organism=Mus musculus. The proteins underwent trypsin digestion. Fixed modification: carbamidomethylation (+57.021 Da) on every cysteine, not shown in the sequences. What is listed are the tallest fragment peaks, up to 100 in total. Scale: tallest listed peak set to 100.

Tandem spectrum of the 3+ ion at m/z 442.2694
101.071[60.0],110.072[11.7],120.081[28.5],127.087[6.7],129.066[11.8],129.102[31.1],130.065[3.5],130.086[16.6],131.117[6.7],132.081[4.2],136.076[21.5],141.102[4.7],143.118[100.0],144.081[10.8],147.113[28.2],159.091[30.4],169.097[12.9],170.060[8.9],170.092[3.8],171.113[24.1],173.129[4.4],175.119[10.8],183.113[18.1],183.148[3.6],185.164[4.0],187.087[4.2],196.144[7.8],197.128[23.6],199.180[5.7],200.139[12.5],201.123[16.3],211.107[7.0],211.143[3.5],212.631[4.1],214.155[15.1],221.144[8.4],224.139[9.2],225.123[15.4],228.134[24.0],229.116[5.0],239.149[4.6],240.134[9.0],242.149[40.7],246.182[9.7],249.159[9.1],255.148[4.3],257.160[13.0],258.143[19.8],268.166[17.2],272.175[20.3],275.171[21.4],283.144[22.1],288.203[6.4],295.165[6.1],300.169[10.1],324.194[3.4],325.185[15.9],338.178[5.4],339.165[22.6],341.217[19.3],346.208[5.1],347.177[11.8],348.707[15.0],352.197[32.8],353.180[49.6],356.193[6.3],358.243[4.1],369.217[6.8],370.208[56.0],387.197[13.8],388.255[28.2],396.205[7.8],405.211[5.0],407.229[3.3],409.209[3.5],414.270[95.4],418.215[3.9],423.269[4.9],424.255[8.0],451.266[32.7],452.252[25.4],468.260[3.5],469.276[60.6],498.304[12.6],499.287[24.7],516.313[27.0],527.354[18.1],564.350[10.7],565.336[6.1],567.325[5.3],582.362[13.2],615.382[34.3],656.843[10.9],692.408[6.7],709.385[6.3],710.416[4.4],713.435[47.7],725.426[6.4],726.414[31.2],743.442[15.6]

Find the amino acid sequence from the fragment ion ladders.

For precursor m/z 442.2694 and charge 3+: neutral mass 1323.786 Da.

We read the y series from the C-terminus, starting from water plus a proton (19.018):
y1 147.113: +128.095 = K
y2 275.171: +128.058 = Q
y3 388.255: +113.084 = L/I
y4 516.313: +128.058 = Q
y5 615.382: +99.069 = V
y6 743.442: +128.060 = Q
From the last y ion to the whole peptide (MH+): 581.35 = a stretch that the mass alone does not identify

From a start of one proton (1.007), the b ions read from the N-terminal end:
b2 242.149: +241.142 = possibly L/I + Q
b3 370.208: +128.059 = Q
b4 469.276: +99.068 = V
b5 582.362: +113.086 = L/I
b6 710.416: +128.054 = Q

Putting the steps together: [241.142]QVLQVQLQK. This is not a full sequence. I and L are not distinguished.

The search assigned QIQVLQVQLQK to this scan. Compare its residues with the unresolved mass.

- QI: calculated 241.143, observed 241.142
Its calculated mass is 1323.787 Da, and the precursor gives 1323.786.

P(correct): 0.99
Fragment annotation: a1 101.071, y1-H2O 129.102, y1-NH3 130.086, y1 147.113, int QV-CO 200.139, a2 214.155, b2-H2O 224.139, b2-NH3 225.123, int QV 228.134, b2 242.149, y2-H2O 257.160, y2-NH3 258.143, y2 275.171, int IQV 341.217, b3-H2O 352.197, b3-NH3 353.180, int QVQ 356.193, b3 370.208, y3 388.255, b4-H2O 451.266, b4-NH3 452.252, b4 469.276, y4-H2O 498.304, y4-NH3 499.287, y4 516.313, b5-H2O 564.350, b5-NH3 565.336, b5 582.362, y5 615.382, b6-H2O 692.408, b6 710.416, y6-NH3 726.414, y6 743.442